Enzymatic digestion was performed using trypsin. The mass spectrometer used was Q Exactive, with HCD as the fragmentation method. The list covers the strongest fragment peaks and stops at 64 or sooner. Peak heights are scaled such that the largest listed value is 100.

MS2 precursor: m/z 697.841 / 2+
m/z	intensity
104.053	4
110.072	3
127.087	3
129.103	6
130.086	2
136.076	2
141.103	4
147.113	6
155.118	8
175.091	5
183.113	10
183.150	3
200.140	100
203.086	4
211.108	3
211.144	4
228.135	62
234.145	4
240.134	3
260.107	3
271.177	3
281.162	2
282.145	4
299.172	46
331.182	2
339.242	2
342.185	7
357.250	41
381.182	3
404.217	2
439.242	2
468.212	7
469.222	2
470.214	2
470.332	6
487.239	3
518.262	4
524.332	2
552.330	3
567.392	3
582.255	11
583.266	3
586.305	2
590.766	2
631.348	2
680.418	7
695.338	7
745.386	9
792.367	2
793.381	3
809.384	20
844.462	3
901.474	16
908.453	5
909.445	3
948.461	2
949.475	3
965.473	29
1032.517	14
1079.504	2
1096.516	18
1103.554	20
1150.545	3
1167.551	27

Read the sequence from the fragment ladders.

The 2+ precursor ion, m/z 697.841, has neutral mass 1393.667 Da.

Reading the y ions from the C-terminus, with water plus a proton (19.018) as the start:
y1 147.113: +128.095 = K
y2 234.145: +87.032 = S
y3 381.182: +147.037 = M(+15.99)
y4 468.212: +87.030 = S
y5 582.255: +114.043 = N
y6 695.338: +113.083 = L/I
y7 809.384: +114.046 = N
y8 908.453: +99.069 = V
y9 965.473: +57.020 = G
y10 1096.516: +131.043 = M
y11 1167.551: +71.035 = A
Subtract the last y ion from the whole peptide (MH+): 227.12 = maybe A + R, or L/I + N, or Q + V; order not shown

b-ion ladder, read starting at the N-terminus, from a single proton (1.007):
b2 228.135: +227.128 = maybe A + R, or L/I + N, or Q + V; order not shown
b3 299.172: +71.037 = A
b? 586.305: +287.133 = maybe M + R, or T + W; order not shown

So far the sequence reads [gap 227.128]AMGVNLNSM(+15.99)SK, with masses in place of the unread parts. Leu and Ile weigh the same, so both are written L.

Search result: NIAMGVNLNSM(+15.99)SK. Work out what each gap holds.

Gap 227.128 -> NI (227.127)
The whole peptide comes to 1393.669 Da, against 1393.667 measured.

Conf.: confident
Peaks accounted for: immonium M 104.053, y1-H2O 129.103, y1-NH3 130.086, y1 147.113, internal AM-CO 175.091, a2 200.140, internal AM 203.086, b2-NH3 211.108, b2 228.135, y2 234.145, internal AMG 260.107, a3 271.177, b3-H2O 281.162, b3-NH3 282.145, b3 299.172, y3 381.182, y4-CH4SO 404.217, y4 468.212, b5-H2O 469.222, y5 582.255, b6 586.305, y6 695.338, y7-CH4SO 745.386, y7 809.384, y9-CH4SO 901.474, y8 908.453, y9 965.473, y10-CH4SO 1032.517, y10 1096.516, y11-CH4SO 1103.554, y11 1167.551